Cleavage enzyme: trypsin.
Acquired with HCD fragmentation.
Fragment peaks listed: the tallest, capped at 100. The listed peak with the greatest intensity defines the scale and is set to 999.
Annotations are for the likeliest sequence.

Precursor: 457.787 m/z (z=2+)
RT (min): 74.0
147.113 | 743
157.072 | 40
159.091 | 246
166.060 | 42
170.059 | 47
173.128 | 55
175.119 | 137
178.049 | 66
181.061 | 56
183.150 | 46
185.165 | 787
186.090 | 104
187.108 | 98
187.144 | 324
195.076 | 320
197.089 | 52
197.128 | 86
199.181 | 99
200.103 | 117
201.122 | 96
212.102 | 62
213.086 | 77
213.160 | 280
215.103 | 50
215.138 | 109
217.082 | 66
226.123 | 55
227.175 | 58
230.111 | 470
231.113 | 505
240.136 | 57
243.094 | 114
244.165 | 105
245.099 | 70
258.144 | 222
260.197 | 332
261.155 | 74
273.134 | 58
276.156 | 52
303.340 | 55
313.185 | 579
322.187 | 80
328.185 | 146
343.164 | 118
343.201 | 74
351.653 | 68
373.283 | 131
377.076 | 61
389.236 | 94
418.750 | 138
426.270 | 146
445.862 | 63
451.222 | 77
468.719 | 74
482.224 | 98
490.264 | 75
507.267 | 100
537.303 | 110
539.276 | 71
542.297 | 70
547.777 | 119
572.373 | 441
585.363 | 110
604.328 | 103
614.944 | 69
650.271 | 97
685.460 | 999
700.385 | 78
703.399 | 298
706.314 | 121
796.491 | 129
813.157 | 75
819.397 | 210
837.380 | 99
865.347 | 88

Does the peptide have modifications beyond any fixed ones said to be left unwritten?
None to report.

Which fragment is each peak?
685.460: y6 | 147.113: y1 | 313.185: QLA internal | 230.111: b2 | 572.373: y5 | 260.197: y2 | 426.270: LAQI internal | 373.283: y3 | 796.491: y7-NH3 | 213.086: b2-NH3 | 343.201: b3 | 542.297: b5 | 212.102: b2-H2O

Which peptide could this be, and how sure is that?
- TQLAQIIK [99%]

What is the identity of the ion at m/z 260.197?
The peak at m/z 260.197 is the ion y2, which here means the last 2 residues (IK), charge 1+.

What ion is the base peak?
m/z 685.460: y6, the last 6 residues (LAQIIK), charge 1+.

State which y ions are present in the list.
y1, y2, y3, y5 and y6.

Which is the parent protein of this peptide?
P-type Cu(+) transporter (AZI87_10895, A0A162G647, Bdellovibrio bacteriovorus), residues 316 to 323; it is shared, with other genes numbering 3.